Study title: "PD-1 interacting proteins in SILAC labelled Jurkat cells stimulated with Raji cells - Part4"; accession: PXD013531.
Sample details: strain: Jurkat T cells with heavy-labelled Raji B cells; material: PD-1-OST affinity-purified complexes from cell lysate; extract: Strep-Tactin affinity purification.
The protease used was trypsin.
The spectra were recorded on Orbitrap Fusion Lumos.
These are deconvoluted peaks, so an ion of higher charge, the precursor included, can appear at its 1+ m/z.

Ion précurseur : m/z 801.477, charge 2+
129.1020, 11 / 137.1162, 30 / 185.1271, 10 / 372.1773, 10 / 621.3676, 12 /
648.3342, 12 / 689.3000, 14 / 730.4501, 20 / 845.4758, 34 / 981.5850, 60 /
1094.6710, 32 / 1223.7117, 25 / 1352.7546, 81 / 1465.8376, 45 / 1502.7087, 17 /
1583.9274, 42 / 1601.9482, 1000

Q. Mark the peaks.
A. 1601.9482 parent, 1352.7546 y11, 981.5850 y8, 1465.8376 y12, 845.4758 y7, 1094.6710 y9, 1223.7117 y10, 730.4501 y6, 621.3676 b5, 185.1271 y1, 372.1773 int. IEE

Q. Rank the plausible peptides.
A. K[Label:13C(6)15N(2)]IEEIK[Label:13C(6)15N(2)]DFLLTAR[Label:13C(6)15N(4)]
Match confidence: 0.99

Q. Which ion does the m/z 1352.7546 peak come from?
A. The annotation at m/z 1352.7546 is y11, which stands for the last 11 residues (EEIKDFLLTAR), charge 1+.